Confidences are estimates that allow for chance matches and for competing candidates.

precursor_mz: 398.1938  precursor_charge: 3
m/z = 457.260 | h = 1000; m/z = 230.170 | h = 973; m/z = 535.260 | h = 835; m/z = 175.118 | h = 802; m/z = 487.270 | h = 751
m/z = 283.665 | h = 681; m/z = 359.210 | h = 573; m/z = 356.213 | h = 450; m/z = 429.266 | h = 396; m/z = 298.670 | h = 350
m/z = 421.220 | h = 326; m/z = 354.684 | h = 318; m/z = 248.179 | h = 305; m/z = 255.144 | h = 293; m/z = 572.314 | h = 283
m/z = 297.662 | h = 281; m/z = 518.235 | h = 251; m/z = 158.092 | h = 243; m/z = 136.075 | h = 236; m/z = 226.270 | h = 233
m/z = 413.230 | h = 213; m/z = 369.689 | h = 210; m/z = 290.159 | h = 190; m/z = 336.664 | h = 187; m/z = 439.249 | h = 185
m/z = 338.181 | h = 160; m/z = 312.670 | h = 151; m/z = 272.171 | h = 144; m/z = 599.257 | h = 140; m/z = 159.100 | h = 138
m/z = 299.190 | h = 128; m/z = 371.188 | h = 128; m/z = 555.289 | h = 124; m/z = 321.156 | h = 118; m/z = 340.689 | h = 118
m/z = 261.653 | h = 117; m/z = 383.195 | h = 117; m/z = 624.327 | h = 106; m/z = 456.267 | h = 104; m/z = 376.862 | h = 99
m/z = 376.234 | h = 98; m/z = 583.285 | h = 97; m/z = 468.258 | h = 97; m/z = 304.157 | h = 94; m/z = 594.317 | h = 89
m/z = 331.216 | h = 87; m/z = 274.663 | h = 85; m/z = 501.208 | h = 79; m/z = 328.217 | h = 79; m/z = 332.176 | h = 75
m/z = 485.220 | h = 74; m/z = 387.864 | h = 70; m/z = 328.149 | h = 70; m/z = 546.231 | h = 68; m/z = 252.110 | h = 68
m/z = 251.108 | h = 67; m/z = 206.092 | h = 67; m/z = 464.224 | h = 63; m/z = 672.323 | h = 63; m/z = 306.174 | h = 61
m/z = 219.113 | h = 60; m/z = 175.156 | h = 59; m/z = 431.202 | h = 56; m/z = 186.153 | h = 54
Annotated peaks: y1 175.118, y2 338.181, y3 485.220, y4 599.257, b1 299.190, b2 356.213, b3 457.260, b4 594.317, b4^2 297.662, b5^2 354.684, y1-17 158.092, y2-17 321.156, y3-64 421.220, y4-64 535.260, y5-64 672.323, b3-18 439.249, a2 328.217, a3 429.266, precursor-64^3 376.862, immonium Y 136.075, tag ion 230.170
Ranked matches:
1. [TMT6plex]-S[Dehydrated]GTHNM[Oxidation]YR (confidence 0.80)
2. [TMT6plex]-SGT[Dehydrated]HNM[Oxidation]YR (confidence 0.05)
Same sequence; the site is what is uncertain.

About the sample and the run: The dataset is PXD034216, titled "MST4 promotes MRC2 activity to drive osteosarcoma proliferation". Organism(s): Homo sapiens. Sample details: strain: SaOS-2; material: osteosarcoma cells; tmt mix: MST4 overexpression and empty vector control, three replicates each. Enzymatic digestion was performed using trypsin. Instrument: Orbitrap Fusion; fragmentation: HCD.